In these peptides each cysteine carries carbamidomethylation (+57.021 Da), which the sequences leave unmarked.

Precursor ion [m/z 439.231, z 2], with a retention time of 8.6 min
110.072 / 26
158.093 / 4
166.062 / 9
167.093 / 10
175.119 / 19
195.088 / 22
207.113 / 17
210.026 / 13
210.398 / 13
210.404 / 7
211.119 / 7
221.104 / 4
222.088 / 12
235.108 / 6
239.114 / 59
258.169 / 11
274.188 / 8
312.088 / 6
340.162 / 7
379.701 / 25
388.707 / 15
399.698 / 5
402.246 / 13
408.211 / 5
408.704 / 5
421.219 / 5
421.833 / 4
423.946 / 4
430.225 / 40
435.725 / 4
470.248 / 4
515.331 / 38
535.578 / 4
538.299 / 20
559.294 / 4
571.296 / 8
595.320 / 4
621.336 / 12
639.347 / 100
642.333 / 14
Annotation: 639.347 is y5 | 239.114 is b2 | 430.225 is parent-H2O²⁺ | 110.072 is H immonium | 379.701 is y6-H2O²⁺ | 538.299 is y4 | 175.119 is y1 | 388.707 is y6²⁺ | 621.336 is y5-H2O | 211.119 is a2 | 340.162 is b3 | 421.219 is b4-H2O | 158.093 is y1-NH3 | 221.104 is b2-H2O
Top candidate: THTVTYR (0.95)
Mods: none
Chemical formula: C38H60N12O12
Calculated monoisotopic mass: 876.4454 Da
Intensity explained: 58%
Organism: Homo sapiens
Order taken from the database: V4-Y6

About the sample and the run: The sample originates from Homo sapiens. Sample details: strain: U2OS; material: cells; method: Q Exactive HF; fraction: F2. The digestion used trypsin. The spectra were recorded with HCD fragmentation.